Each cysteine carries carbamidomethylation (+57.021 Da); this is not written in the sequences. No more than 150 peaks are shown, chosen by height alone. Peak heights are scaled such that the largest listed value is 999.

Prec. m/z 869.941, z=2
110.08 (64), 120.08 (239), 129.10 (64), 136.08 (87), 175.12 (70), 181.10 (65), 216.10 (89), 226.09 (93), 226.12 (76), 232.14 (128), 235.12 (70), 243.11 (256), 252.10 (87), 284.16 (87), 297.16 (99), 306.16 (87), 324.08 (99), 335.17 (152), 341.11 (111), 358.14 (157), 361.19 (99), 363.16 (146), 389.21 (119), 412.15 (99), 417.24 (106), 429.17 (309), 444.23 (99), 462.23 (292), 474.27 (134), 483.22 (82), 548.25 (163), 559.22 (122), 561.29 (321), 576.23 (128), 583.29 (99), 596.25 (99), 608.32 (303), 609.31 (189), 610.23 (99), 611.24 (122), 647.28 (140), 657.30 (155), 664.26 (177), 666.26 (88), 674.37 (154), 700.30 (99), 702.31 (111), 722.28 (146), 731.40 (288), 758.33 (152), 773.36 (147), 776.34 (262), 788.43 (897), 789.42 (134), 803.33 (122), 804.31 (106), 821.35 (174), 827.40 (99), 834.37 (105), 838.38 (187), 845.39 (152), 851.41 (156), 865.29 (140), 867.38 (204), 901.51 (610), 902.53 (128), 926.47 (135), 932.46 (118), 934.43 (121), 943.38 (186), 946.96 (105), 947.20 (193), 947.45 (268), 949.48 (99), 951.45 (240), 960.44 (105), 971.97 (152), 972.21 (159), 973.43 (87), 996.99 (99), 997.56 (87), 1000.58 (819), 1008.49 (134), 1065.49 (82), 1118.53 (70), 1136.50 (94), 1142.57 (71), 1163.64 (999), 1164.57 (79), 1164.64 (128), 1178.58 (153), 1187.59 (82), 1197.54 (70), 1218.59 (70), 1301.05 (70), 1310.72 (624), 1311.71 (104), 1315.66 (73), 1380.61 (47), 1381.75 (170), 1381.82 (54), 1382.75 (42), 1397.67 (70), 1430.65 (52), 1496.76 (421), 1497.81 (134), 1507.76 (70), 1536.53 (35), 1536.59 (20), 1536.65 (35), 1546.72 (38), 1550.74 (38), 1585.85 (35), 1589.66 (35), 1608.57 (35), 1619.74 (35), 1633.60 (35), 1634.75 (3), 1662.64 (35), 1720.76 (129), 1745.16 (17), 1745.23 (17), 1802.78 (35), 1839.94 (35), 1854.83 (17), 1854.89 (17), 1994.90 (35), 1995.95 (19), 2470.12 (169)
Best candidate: NQDAFYVLGGISLEGR
How sure: 0.99
Modified residues: none | Formula: C77H119N21O25 | Bonds covered: 12 of 15 | Order not fixed by the main ion series: N1-Q2, L13-E14, G15-R16
Explained peaks: 1163.64 y11; 788.43 y8; 1000.58 y10; 1310.72 y12; 901.51 y9; 1496.76 y14; 561.29 y5; 429.17 b4; 731.40 y7; 243.11 b2; 951.45 b8; 120.08 immonium F; 838.38 b7; 821.35 b7-NH3; 1381.75 y13; 358.14 b3; 674.37 y6; 1178.58 b11; 722.28 b6-NH3; 474.27 y4; 789.42 y8 iso1; 1008.49 b9; 232.14 y2; 559.22 b5-NH3; 934.43 b8-NH3; 341.11 b3-NH3; 1311.71 y12 iso1; 412.15 b4-NH3; 226.09 b2-NH3; 1065.49 b10; 1507.76 b14; 1382.75 y13 iso1

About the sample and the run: Sample conditions: organism: Hordeum vulgare; strain: Golden Promise; material: embryo; extract: phosphopeptide enrichment (HAMMOC, titania). The protein sample was treated with trypsin for digestion. Instrument for these spectra: TripleTOF 5600.